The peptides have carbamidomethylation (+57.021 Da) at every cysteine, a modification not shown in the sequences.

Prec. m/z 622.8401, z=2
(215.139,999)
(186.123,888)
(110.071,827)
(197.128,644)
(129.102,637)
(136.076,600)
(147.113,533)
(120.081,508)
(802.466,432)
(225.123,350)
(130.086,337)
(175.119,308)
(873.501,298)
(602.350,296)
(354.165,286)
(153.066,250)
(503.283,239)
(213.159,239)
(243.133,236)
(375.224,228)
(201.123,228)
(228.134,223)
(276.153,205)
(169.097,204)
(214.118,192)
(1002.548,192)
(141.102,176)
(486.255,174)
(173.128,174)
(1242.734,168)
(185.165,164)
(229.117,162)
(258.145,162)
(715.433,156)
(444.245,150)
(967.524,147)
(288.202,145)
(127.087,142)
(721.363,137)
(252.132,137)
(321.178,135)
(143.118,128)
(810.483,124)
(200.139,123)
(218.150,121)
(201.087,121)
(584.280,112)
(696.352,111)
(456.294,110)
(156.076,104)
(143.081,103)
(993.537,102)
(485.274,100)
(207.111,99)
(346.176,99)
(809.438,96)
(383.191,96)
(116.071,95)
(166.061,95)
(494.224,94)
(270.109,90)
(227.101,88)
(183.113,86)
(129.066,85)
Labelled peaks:
y1 147.113
y2 276.153
y3 375.224
y4 503.283
y5 602.350
y6 715.433
y7 802.466
y8 873.501
y9 1002.548
b2 243.133
y1-H2O 129.102
y1-NH3 130.086
y2-H2O 258.145
y4-H2O 485.274
y4-NH3 486.255
b2-H2O 225.123
b3-H2O 354.165
a2 215.139
Peptide: ELEASLVQVEK (very strong)
Calculated mass: 1243.6660 Da

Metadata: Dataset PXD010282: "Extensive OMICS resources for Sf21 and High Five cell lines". The study's record names Spodoptera frugiperda and Trichoplusia ni. Sample conditions: strain: Sf21; material: cells; extract: tryptic peptides, high pH reversed-phase prefractionated; method: MaxQuant Andromeda peak list, HCD FTMS. The peptides result from digestion with trypsin. Peaks come from MaxQuant's processed lists, in which most multiply charged fragments are given as 1+.